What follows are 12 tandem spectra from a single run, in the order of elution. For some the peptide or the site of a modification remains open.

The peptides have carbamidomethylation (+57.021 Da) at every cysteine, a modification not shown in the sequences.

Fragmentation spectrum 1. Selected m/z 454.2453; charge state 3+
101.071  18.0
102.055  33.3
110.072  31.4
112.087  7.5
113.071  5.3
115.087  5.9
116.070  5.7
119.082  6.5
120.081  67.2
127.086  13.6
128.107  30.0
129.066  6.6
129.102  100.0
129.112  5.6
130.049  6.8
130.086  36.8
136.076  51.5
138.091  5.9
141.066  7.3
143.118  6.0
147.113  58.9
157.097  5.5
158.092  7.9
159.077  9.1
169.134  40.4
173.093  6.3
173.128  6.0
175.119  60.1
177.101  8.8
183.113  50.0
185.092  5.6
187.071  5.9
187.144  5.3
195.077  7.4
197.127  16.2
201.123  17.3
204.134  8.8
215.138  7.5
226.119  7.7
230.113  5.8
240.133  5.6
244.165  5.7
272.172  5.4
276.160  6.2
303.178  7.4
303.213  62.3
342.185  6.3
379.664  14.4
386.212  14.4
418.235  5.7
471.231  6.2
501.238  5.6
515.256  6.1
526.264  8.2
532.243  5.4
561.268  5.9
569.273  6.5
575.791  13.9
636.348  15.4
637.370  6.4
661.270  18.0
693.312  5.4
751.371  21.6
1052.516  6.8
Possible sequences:
* IPVGDKDAFDKR (confidence 95%)
Monoisotopic mass: 1359.7147 Da
Precursor neutral mass: 1359.714 Da
Stretches of unproven order: I1-P2, G4-K6, A8-F9
Peak identities: {"175.119": "y1", "303.213": "y2", "418.235": "y3", "636.348": "y5", "751.371": "y6", "526.264": "y9^2+", "575.791": "y10^2+", "158.092": "y1-NH3", "112.087": "imm. R-NH3", "120.081": "imm. F", "129.112": "imm. R"}

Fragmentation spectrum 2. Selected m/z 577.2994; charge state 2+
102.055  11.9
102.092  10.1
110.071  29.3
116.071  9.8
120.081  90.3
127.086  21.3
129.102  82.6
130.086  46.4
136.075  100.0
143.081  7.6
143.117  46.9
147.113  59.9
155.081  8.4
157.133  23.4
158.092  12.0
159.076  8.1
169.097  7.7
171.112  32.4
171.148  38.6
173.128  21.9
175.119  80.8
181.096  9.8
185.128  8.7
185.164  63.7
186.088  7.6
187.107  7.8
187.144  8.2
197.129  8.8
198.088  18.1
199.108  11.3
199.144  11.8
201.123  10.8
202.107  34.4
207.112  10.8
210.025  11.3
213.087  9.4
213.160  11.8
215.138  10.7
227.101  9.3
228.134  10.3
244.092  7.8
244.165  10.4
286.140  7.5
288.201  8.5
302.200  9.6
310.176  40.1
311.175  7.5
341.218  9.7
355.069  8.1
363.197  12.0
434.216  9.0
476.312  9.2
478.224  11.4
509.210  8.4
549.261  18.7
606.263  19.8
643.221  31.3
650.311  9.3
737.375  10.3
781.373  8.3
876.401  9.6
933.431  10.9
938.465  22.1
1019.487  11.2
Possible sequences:
* KSVSM[+15.9949]WMIR (confidence 50%)
* KSVSMWM[+15.9949]IR (confidence 10%)
* something else (confidence 40%)
The peaks do not settle the modification site.
Precursor neutral mass: 1152.584 Da
Peak identities (first sequence): {"175.119": "y1", "288.201": "y2", "938.465": "y7", "549.261": "b5", "158.092": "y1-NH3", "199.108": "b2-NH3"}

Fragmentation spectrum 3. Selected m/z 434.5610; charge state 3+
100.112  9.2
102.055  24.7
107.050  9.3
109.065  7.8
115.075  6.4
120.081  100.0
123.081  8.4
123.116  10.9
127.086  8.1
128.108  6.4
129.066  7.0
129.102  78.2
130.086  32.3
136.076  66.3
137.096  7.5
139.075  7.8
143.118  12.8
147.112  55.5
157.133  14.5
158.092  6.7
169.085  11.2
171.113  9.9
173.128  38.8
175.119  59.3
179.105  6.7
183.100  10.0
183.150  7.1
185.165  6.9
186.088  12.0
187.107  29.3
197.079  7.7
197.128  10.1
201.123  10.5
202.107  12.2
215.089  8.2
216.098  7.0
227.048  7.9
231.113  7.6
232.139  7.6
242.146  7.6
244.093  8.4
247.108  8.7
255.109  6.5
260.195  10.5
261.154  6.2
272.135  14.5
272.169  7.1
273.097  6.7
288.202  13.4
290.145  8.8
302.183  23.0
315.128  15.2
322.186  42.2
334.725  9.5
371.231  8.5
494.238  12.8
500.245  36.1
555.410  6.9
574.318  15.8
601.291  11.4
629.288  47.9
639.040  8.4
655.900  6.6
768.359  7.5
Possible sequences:
* DRLDEVANEIK (confidence 95%)
Monoisotopic mass: 1300.6623 Da
Precursor neutral mass: 1300.661 Da
Stretches of unproven order: D1-R2, L3-D4, A7-E9
Peak identities: {"147.112": "y1", "260.195": "y2", "574.318": "y5", "272.135": "b2", "500.245": "b4", "629.288": "b5", "129.102": "y1-H2O", "130.086": "y1-NH3", "371.231": "y3-H2O", "255.109": "b2-NH3", "601.291": "a5", "315.128": "int. ANE", "102.055": "imm. E"}

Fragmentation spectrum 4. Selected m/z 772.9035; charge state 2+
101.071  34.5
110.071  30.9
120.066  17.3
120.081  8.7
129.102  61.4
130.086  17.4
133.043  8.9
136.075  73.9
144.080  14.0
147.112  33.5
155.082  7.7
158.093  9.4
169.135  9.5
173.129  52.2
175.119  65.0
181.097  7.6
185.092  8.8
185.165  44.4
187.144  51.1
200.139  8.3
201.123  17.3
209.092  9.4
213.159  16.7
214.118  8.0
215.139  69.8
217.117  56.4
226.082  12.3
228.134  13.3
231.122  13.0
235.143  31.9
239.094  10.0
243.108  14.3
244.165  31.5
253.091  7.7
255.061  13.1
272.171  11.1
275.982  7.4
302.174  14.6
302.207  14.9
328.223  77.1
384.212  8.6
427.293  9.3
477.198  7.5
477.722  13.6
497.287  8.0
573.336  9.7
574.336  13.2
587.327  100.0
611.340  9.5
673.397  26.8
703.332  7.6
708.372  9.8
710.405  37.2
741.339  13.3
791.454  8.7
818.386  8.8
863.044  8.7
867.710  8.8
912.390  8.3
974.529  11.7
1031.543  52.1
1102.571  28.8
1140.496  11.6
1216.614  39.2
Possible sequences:
* TVQNAGSDVSNALIR (confidence 95%)
Monoisotopic mass: 1543.7954 Da
Precursor neutral mass: 1543.792 Da
Stretches of unproven order: T1-V2, S7-V9, S10-I14
Peak identities: {"175.119": "y1", "673.397": "y6", "974.529": "y9", "1031.543": "y10", "1102.571": "y11", "1216.614": "y12", "201.123": "b2", "158.093": "y1-NH3", "173.129": "a2", "243.108": "int. NAG", "101.071": "imm. Q"}

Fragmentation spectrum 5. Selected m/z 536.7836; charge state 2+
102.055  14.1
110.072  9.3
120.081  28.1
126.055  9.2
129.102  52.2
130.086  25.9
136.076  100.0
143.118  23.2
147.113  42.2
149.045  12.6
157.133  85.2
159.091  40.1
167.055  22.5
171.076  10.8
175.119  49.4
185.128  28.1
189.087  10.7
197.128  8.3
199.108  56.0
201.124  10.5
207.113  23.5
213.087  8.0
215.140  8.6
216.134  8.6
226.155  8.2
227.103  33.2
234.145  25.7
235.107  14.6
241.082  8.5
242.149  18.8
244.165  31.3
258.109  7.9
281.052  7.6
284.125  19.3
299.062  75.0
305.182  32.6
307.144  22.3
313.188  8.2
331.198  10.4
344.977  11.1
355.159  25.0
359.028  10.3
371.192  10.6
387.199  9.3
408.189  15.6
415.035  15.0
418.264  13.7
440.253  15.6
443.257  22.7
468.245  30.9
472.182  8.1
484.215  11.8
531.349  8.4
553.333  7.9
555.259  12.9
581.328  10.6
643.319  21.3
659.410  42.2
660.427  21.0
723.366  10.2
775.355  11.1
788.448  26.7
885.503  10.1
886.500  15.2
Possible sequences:
* LALDIENER (confidence 25%)
* something else (confidence 75%)
Precursor neutral mass: 1071.553 Da
Peak identities: {"175.119": "y1", "775.355": "y6", "185.128": "b2", "157.133": "a2", "102.055": "imm. E"}
Probable co-eluting peptide: ALPEGALIASK, charge 2, m/z 535.32; its peaks: y1 147.113, y2 234.145, y3 305.182, y4 418.264, b5 468.245, y5 531.349, y7 659.410, y8 788.448, y9 885.503

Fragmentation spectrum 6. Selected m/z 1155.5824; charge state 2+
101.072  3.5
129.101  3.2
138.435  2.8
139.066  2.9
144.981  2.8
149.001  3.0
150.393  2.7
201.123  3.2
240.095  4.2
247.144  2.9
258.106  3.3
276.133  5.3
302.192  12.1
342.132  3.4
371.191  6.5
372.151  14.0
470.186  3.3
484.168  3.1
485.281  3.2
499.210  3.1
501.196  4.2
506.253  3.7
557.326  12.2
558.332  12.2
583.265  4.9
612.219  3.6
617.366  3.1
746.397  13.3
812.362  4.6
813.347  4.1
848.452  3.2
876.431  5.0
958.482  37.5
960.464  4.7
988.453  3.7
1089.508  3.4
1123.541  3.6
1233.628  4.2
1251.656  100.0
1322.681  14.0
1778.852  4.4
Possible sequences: none found
Precursor neutral mass: 2309.150 Da

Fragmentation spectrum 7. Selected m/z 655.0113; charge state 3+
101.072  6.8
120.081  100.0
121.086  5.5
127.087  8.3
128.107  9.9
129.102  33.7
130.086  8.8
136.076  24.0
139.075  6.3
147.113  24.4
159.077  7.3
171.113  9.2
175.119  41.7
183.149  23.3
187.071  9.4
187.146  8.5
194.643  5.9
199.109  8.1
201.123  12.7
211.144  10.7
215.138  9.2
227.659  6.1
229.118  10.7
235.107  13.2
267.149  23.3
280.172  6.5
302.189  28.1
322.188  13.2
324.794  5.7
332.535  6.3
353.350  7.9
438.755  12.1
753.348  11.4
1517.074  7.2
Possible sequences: unidentified
Precursor neutral mass: 1962.012 Da

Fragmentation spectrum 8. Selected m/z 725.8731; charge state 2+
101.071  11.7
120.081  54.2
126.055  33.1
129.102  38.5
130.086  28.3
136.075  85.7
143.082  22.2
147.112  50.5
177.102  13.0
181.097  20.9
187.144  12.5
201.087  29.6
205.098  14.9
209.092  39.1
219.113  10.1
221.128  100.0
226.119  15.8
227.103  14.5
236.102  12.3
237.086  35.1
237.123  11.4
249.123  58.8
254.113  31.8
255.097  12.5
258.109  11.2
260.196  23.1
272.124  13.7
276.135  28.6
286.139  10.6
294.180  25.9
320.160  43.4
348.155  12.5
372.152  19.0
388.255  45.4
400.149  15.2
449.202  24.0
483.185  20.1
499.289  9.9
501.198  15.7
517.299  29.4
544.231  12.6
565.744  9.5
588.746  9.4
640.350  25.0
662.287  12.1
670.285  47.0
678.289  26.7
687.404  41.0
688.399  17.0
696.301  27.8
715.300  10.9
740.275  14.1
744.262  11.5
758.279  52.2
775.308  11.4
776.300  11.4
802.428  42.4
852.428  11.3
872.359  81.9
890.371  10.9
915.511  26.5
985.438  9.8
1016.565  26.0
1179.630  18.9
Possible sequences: none found
Precursor neutral mass: 1449.732 Da

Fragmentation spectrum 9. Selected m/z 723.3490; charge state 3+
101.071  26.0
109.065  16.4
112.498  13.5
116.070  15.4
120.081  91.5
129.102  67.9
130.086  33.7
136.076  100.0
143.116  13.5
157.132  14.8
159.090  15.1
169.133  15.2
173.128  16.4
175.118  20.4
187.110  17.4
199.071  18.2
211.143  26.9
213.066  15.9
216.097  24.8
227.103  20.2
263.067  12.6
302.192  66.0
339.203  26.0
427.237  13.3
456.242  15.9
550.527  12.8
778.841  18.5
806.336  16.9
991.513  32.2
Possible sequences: no peptide assigned
Precursor neutral mass: 2167.025 Da

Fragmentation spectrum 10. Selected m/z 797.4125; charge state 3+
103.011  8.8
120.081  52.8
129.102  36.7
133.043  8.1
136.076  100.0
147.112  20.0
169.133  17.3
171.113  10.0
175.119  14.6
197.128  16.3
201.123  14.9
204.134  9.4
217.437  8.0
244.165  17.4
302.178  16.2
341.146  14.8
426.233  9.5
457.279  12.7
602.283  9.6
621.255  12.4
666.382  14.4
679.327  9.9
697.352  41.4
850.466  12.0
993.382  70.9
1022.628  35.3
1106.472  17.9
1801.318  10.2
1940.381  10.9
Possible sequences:
* RDYADGEGEIYVPVLAGEVIPK (confidence 90%)
Monoisotopic mass: 2389.2165 Da
Precursor neutral mass: 2389.216 Da
Stretches of unproven order: R1-D5, G6-E9, Y11-V12, P13-I20
Peak identities: {"147.112": "y1", "244.165": "y2", "1022.628": "y10", "621.255": "b5", "993.382": "b9", "1106.472": "b10", "129.102": "y1-H2O", "169.133": "int. VP-CO", "197.128": "int. VP", "136.076": "imm. Y"}

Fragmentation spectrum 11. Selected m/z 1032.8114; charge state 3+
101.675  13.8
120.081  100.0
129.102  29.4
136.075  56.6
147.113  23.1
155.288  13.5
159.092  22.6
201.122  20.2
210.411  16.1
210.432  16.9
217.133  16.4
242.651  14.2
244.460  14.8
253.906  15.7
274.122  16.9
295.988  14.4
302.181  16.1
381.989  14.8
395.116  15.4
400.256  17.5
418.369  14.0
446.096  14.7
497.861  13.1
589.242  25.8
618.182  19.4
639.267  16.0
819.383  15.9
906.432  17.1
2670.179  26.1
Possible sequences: not identified
Precursor neutral mass: 3095.412 Da

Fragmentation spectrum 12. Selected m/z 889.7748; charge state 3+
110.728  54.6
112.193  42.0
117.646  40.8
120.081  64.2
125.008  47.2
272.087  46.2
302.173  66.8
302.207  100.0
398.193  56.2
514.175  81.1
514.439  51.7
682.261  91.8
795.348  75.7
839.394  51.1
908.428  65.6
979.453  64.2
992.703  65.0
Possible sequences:
* [+42.0106]-SHSCPALIAPSLLSCDLANIATDAK (confidence 60%)
* something else (confidence 40%)
Precursor neutral mass: 2666.303 Da
Peak identities: {"514.175": "b4", "682.261": "b6", "795.348": "b7", "908.428": "b8", "979.453": "b9"}

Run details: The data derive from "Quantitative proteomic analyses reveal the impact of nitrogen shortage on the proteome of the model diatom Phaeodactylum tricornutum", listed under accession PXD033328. In terms of species, the sample is from Phaeodactylum tricornutum. Proteins were proteolysed with trypsin. The spectra come from Q Exactive HF, and fragmentation was by HCD.